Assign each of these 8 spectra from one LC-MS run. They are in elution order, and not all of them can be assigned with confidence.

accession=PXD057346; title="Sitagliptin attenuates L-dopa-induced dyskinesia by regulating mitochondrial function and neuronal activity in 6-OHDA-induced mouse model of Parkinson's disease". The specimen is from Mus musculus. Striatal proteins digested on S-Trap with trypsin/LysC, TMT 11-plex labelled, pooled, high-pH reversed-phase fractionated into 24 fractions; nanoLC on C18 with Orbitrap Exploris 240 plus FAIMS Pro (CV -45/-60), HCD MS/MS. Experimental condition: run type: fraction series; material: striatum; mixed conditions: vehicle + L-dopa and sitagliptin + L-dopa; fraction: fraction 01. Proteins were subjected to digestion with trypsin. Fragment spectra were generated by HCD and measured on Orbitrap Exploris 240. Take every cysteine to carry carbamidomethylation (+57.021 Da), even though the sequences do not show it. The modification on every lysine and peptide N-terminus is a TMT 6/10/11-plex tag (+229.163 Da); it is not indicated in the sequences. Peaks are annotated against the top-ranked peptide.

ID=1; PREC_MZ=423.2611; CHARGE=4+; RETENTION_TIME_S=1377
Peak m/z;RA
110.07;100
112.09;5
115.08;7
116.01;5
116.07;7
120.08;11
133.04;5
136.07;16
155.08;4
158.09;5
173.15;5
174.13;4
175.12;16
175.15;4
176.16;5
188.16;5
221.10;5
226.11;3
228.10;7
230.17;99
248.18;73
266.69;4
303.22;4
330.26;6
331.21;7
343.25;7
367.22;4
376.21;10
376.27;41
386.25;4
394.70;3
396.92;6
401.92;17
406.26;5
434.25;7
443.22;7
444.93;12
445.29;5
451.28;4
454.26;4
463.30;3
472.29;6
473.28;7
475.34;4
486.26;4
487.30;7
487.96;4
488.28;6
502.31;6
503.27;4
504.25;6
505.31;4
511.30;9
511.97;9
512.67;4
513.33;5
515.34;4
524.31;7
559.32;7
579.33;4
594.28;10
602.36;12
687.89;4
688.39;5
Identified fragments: no ion series assigned
Assignment: unidentified

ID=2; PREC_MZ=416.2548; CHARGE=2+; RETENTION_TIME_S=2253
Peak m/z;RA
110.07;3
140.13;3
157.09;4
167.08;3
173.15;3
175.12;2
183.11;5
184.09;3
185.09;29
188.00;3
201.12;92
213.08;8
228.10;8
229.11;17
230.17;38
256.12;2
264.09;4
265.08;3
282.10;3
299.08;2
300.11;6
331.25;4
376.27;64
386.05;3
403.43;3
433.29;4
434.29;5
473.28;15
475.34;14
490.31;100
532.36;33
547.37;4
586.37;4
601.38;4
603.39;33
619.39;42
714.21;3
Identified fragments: no ion series assigned
Assignment: no peptide assigned

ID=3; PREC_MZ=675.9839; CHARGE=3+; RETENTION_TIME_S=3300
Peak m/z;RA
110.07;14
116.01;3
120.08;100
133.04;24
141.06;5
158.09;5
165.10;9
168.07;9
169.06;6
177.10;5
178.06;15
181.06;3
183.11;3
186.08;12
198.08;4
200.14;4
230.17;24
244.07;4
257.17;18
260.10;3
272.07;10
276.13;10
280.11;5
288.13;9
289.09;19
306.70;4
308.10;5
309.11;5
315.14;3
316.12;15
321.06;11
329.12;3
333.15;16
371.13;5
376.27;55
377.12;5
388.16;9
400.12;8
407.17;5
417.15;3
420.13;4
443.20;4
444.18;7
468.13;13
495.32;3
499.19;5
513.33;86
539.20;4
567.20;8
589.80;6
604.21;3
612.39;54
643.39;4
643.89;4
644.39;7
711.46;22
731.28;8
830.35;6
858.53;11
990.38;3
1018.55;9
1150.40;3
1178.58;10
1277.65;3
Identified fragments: no ion series assigned
Assignment: no peptide assigned

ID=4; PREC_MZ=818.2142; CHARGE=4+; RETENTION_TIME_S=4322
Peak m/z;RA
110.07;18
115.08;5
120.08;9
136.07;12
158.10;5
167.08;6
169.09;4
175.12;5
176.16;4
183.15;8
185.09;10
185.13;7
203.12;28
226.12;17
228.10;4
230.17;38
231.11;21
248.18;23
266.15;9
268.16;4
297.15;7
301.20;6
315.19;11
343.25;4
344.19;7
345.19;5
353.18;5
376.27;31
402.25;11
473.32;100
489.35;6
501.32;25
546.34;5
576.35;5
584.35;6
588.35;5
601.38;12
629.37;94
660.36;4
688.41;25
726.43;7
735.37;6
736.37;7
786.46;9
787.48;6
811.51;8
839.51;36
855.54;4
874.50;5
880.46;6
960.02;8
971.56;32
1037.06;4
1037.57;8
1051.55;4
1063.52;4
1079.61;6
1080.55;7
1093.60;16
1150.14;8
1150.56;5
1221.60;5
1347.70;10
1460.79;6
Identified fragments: no ion series assigned
Assignment: no peptide assigned

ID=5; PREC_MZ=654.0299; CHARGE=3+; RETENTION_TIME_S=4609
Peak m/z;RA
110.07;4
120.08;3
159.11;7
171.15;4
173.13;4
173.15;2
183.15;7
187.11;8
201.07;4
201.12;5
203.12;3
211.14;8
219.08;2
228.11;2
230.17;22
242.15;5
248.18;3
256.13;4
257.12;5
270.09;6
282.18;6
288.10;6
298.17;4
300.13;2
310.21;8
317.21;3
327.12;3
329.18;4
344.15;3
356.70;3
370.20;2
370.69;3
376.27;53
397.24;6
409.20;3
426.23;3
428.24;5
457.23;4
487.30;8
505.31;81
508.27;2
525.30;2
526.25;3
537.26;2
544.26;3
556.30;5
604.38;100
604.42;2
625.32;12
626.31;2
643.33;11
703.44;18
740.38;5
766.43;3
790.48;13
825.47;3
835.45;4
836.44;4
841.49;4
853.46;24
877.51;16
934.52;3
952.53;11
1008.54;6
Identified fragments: no ion series assigned
Assignment: none found

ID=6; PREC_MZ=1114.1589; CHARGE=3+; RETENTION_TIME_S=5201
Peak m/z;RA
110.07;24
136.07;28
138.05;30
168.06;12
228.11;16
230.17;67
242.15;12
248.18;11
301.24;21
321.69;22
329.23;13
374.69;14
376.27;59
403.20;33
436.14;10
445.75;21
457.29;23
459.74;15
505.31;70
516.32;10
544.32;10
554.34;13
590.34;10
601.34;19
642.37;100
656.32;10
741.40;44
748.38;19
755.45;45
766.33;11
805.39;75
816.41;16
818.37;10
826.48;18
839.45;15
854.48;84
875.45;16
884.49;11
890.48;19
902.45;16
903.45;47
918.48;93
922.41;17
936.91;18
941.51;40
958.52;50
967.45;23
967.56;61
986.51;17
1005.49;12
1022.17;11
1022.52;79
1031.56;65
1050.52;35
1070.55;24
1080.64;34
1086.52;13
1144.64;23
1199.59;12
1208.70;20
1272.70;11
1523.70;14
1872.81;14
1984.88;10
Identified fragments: no ion series assigned
Assignment: not identified

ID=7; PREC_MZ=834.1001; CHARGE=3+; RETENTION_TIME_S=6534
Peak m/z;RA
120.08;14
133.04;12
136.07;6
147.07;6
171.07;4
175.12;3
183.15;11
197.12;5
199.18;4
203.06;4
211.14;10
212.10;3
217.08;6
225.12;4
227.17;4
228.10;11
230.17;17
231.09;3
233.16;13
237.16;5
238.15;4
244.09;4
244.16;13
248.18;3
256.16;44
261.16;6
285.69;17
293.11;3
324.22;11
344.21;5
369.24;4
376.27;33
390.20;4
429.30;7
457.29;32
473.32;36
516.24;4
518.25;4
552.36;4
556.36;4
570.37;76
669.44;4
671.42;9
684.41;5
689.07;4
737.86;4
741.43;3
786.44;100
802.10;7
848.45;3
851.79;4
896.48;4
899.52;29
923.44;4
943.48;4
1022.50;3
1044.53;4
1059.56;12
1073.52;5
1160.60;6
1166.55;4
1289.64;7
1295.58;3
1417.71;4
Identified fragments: 376.27 [y1 +K]; 473.32 [y2 +P]; 237.16 [y2++]; 570.37 [y3 +P]; 285.69 [y3++]; 786.44 [y5 +ES]; 1022.50 [y16++]; 457.29 [b2 +LN]; 552.36 [y3-H2O]; 429.30 [a2]; 217.08 [TD internal]; 231.09 [ET internal]; 244.09 [NE internal]; 230.17 [tag ion]
Assignment: LNETELTDLEAQQESPPK [about even, 40%]

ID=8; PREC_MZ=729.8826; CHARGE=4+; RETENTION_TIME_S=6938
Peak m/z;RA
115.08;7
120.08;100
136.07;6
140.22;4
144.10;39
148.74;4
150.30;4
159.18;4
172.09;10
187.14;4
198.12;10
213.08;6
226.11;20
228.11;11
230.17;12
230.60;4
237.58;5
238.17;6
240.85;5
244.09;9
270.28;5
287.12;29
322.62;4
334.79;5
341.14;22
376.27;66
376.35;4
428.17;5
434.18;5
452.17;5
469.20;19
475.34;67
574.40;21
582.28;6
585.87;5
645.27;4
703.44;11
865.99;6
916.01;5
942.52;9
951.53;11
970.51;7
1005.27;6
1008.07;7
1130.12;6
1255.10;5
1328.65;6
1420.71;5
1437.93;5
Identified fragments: no ion series assigned
Assignment: unassigned